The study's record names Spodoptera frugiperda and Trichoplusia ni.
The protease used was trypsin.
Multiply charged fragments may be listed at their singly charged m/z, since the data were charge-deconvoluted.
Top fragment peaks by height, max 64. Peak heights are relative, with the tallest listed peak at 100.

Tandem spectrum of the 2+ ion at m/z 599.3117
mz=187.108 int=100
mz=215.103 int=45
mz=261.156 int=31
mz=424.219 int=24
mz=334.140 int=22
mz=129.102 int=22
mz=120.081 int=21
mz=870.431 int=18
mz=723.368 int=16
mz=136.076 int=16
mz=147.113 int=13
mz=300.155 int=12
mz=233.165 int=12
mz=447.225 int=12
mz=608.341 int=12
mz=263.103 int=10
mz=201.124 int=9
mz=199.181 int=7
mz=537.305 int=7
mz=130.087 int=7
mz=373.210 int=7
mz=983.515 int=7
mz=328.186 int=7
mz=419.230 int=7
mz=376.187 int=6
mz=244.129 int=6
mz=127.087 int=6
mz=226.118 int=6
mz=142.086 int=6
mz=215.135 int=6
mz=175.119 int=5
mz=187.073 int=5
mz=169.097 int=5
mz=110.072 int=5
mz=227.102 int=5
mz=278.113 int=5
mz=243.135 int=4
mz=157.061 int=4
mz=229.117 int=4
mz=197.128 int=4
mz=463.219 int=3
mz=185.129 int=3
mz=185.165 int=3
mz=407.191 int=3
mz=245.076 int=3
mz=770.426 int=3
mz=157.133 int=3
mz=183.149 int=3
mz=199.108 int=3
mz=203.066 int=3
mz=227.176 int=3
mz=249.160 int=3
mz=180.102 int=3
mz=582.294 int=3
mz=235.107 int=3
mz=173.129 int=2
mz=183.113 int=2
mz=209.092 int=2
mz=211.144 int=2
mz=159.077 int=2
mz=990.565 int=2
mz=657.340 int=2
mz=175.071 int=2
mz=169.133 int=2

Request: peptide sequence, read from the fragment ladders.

The uncharged mass of the precursor at m/z 599.3117 (2+) is 1196.609 Da.

The y series goes from the C-terminus, and its starting value is water plus a proton (19.018):
y1 147.113: +128.095 = K
y2 261.156: +114.043 = N
y3 424.219: +163.063 = Y
y4 537.305: +113.086 = L/I
y5 608.341: +71.036 = A
y6 723.368: +115.027 = D
y7 870.431: +147.063 = F
y8 983.515: +113.084 = L/I
Last y -> MH+ (whole peptide): 214.10 = a gap, perhaps D + V

The b-ion series, read from the N-terminus, with a start of 1.007 (one proton):
b2 215.103: +214.096 = a gap, perhaps D + V
b3 328.186: +113.083 = L/I

These singly charged ions give only part of the sequence: (214.096 Da)LFDALYNK. L is written for L/I.

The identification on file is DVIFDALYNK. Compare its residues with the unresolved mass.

- DV: calculated 214.095, observed 214.096
Peptide mass: 1196.608 Da (calculated).

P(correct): 99%
Peak annotations:
120.081 immonium F
129.102 y1-H2O
130.087 y1-NH3
136.076 immonium Y
147.113 y1
157.133 internal AL-CO
159.077 internal DA-CO
185.129 internal AL
187.073 internal DA
187.108 a2
215.103 b2
235.107 internal FD-CO
244.129 y2-NH3
261.156 y2
263.103 internal FD
278.113 internal YN
300.155 internal DAL
328.186 b3
334.140 internal FDA
376.187 internal IFD
407.191 y3-NH3
424.219 y3
447.225 internal IFDA
463.219 internal DALY
537.305 y4
608.341 y5
723.368 y6
870.431 y7
983.515 y8